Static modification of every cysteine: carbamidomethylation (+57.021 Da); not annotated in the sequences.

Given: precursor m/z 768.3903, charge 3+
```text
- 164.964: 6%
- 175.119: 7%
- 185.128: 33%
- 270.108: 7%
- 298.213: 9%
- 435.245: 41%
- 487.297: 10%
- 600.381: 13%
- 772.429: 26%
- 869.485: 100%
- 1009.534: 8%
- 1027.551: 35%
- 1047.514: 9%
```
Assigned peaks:
m/z 869.485: y8
m/z 435.245: y8(2+)
m/z 1027.551: y10
m/z 185.128: b2
m/z 772.429: b9
m/z 600.381: y5
m/z 487.297: y4
m/z 298.213: b3
m/z 1009.534: y10-18
m/z 270.108: internal-PGD
m/z 175.119: y1
What it could be:
#1 ALLAGFAGACGGMVGTPGDLVNVR	good
Modified residues: only the fixed ones
Molecular formula: C99H163N29O30S2
Calculated mass: 2302.1562 Da
Precursor error: -3.1 ppm
Intensity explained: 95%
Backbone bonds with an ion: 8 of 23
Source protein: Mitochondrial dicarboxylate carrier (slc-25a10, G5EE96)
Protein positions: 103-126
Observed mass: 2302.149 Da

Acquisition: Material from Caenorhabditis elegans was analysed. Experimental condition: material: whole animals, neuronal proteins labelled by TurboID; genotype: pkc-1(nj3) loss of function; pan-neuronal TurboID; time: young adult; extract: streptavidin-enriched proteins, total peptides. enzyme=trypsin. Fragment spectra were generated by HCD and measured on Q Exactive HF.